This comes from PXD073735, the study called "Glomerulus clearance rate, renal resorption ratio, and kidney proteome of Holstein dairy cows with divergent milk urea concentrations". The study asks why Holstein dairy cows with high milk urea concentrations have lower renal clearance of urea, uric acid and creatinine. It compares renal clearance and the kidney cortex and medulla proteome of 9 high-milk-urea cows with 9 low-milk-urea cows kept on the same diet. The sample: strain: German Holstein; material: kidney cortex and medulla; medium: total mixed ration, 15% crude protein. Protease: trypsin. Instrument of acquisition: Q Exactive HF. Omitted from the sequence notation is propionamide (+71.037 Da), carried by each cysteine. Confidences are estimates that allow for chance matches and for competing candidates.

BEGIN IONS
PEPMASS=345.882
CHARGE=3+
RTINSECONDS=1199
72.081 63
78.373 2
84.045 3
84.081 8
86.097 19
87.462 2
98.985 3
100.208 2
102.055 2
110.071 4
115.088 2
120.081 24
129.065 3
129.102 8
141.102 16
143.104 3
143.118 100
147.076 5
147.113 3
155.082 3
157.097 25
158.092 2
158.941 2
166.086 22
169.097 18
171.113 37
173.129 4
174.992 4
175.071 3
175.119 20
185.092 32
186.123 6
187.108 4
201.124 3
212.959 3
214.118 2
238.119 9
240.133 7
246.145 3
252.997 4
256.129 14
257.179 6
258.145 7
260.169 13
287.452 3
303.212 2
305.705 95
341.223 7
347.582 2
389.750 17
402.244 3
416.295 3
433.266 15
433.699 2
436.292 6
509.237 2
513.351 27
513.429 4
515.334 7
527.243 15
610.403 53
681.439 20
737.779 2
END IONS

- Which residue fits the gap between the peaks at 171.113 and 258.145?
  The separation is 87.032, consistent with serine (S) at residue mass 87.032.

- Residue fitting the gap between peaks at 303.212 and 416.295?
  Between the peaks lies a gap of 113.083, matching leucine or isoleucine (L/I), for which the residue mass is 113.084.

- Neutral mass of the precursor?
  1034.624 Da, which is the difference m/z − 1.00728 multiplied by 3.

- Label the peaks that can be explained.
  y1 (175.119) | y2 (303.212) | y3 (416.295) | y4 (513.351) | y4(2+) (257.179) | y5 (610.403) | y5(2+) (305.705) | y6 (681.439) | y6(2+) (341.223) | y7(2+) (389.750) | y7(3+) (260.169) | y8(2+) (433.266) | b2 (171.113) | b3 (258.145) | y1-NH3 (158.092) | b3-H2O (240.133) | a2 (143.118) | internal PA-CO (141.102) | internal SP-CO (157.097) | internal PA (169.097) | internal SP (185.092) | internal VS (187.108) | internal SPA-H2O (238.119) | internal SPA (256.129) | internal PPIK (436.292) | imm(V) (72.081) | imm(K-NH3) (84.081) | imm(L/I) (86.097)

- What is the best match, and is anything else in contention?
  AVSPAPPIKR (confidence 99%)